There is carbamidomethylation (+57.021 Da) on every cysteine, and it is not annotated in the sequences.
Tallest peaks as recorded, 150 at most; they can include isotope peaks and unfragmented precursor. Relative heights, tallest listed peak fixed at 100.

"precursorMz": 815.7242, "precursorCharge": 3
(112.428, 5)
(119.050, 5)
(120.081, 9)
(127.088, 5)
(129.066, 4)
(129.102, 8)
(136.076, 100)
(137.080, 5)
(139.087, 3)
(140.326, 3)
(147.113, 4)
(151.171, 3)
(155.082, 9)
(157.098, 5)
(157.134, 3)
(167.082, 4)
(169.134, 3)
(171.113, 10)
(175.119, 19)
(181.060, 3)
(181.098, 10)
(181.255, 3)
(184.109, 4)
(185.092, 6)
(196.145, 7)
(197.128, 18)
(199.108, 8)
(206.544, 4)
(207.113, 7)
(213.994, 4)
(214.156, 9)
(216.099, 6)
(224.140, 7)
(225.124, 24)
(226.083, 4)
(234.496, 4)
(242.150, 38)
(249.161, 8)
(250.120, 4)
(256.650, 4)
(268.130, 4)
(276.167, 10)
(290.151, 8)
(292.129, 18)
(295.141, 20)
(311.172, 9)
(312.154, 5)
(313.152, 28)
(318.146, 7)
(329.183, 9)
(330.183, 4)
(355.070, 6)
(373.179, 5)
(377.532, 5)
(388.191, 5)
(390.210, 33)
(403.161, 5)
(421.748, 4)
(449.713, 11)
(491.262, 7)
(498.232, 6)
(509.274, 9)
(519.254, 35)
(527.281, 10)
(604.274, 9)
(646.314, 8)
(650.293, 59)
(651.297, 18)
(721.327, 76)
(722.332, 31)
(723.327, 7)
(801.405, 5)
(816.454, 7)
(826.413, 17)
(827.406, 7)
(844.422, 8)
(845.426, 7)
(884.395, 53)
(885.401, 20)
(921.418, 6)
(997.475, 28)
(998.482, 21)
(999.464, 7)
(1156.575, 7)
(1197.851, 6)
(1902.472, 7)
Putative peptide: QLSPTPGYPSQYQLYAMENTR with an M+1 precursor - highly likely
Modified residues: none; Calculated monoisotopic mass: 2443.1478 Da; Bonds covered: 13 of 20; Source protein: Nuclear receptor corepressor 1 (NCOR1, O75376); Location: 1590-1610; Taxon: Homo sapiens; Neutral mass: 2444.151 Da (M+1 peak)
Peak identities: [(127.088, "PG-CO internal"), (136.076, "imm. Y"), (137.080, "imm. Y 13C"), (155.082, "PG internal"), (157.098, "SP-CO internal"), (167.082, "SP-H2O internal"), (171.113, "PT-CO internal"), (175.119, "y1"), (181.098, "PT-H2O internal"), (185.092, "SP internal"), (199.108, "PT internal"), (214.156, "a2"), (216.099, "SQ internal"), (224.140, "b2-H2O"), (225.124, "b2-NH3"), (242.150, "b2"), (276.167, "y2"), (292.129, "QY internal"), (295.141, "PSQ-H2O internal"), (311.172, "b3-H2O"), (312.154, "b3-NH3"), (313.152, "PSQ internal"), (318.146, "PGY internal"), (329.183, "b3"), (330.183, "b3 13C"), (373.179, "y3-NH3"), (390.210, "y3"), (509.274, "b5-H2O"), (519.254, "y4"), (527.281, "b5"), (604.274, "PSQYQ internal"), (650.293, "y5"), (651.297, "y5 13C"), (721.327, "y6"), (722.332, "y6 13C"), (826.413, "b8-H2O"), (844.422, "b8"), (845.426, "b8 13C"), (884.395, "y7"), (885.401, "y7 13C"), (997.475, "y8"), (998.482, "y8 13C"), (1156.575, "b11")]

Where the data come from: Taxonomy: Homo sapiens. Proteolysis was carried out with trypsin. Method used for fragmentation: HCD.